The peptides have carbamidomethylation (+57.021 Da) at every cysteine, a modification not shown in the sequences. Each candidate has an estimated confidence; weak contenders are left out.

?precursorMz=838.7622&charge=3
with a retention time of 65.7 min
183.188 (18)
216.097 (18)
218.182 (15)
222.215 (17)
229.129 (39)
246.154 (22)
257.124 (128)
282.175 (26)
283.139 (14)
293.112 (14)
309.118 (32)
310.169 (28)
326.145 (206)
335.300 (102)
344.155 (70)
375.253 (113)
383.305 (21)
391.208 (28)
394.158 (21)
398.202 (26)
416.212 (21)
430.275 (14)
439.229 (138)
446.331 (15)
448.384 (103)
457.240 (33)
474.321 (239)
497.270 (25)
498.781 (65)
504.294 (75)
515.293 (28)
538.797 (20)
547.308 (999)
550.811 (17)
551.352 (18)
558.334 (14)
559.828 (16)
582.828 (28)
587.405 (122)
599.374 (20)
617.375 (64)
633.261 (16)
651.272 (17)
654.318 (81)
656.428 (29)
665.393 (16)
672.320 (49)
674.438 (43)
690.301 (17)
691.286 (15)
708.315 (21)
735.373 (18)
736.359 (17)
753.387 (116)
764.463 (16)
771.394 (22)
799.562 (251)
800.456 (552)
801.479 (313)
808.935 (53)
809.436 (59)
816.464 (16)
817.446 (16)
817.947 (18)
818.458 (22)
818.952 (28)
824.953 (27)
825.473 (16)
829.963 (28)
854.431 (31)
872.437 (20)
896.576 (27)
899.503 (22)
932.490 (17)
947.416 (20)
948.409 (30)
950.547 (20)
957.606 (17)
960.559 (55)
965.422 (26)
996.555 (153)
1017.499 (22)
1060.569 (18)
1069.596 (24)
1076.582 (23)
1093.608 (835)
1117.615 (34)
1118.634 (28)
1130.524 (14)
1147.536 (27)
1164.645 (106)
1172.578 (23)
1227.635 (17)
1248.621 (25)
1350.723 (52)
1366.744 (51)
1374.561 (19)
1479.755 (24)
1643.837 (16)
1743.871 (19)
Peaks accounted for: 216.097 internal-NT | 229.129 a2 | 246.154 y2 | 257.124 b2 | 293.112 internal-YE | 326.145 b3-H2O | 344.155 b3 | 394.158 internal-TYE | 416.212 internal-SINT | 430.275 y4 | 439.229 b4-H2O | 457.240 b4 | 498.781 y9++ | 538.797 y10-NH3++ | 547.308 y10++ | 558.334 y5 | 582.828 y11++ | 654.318 b6-H2O | 753.387 b7-H2O | 771.394 b7 | 854.431 b8-H2O | 872.437 b8 | 899.503 y8 | 996.555 y9 | 1017.499 b9-H2O | 1076.582 y10-NH3 | 1093.608 y10 | 1164.645 y11 | 1350.723 y12 | 1479.755 y13 | 1743.871 y15
Best hit: [Carbamyl]-NVSINTVTYEWAPPVQNQALAR, 0.99
Modifications: carbamylation on the N-terminus
Chemical formula: C111H172N32O35
Monoisotopic mass: 2513.2663 Da
Precursor error: -0.6 ppm
Matched intensity: 50%
From protein: Testin (TES, Q9UGI8)
Position in protein: 103-124
Stretches of unproven order: N1-V2, N5-V7, V15-N17, A19-L20, A21-R22

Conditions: Source organism: Homo sapiens. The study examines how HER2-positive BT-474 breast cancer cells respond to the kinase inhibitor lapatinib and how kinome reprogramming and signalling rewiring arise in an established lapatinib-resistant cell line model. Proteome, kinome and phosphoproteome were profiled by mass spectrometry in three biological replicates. Sample details: strain: BT-474; material: cultured breast cancer cells; extract: full proteome, hydrophilic strong anion exchange fractionation; fraction: 6. Protease used: trypsin. MS2 fragmentation method: HCD.